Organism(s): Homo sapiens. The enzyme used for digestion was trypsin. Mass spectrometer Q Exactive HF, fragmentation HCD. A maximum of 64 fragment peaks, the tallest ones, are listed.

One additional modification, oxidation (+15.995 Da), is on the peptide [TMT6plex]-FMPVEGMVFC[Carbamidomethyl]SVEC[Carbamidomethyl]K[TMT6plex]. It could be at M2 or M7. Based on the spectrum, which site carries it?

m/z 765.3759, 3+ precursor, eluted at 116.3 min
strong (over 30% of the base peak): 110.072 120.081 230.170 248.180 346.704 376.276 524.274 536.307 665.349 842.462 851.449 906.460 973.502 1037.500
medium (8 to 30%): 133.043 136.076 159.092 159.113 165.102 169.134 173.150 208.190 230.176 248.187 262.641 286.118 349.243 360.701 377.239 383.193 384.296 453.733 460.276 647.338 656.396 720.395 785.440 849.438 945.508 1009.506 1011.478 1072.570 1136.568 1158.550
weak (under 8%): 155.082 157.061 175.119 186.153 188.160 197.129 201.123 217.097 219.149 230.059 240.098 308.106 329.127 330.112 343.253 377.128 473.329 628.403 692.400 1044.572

The modification is assigned to M2: [TMT6plex]-FM[Oxidation]PVEGMVFC[Carbamidomethyl]SVEC[Carbamidomethyl]K[TMT6plex]. What is seen for b2 at 524.274, b5 at 849.438 and b6 at 906.460 fits M2 and does not fit M7.

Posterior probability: 99%
Assigned peaks: 230.170 whole tag, 120.081 Imm-F, 906.460 b6, 536.307 y2, 376.276 y1, 665.349 y3, 524.274 b2, 1037.500 b7, 842.462 b6-64, 851.449 y5, 973.502 b7-64, 377.239 b1, 169.134 internal PV-28, 460.276 b2-64, 785.440 b5-64, 1136.568 b8, 647.338 y3-18, 1009.506 a7, 1011.478 y6, 1072.570 b8-64, 349.243 a1, 849.438 b5, 133.043 Imm-C(cam), 720.395 b4, 383.193 internal PVEG, 656.396 b4-64, 1158.550 y7, 308.106 internal FC[Carbamidomethyl], 692.400 a4, 197.129 internal PV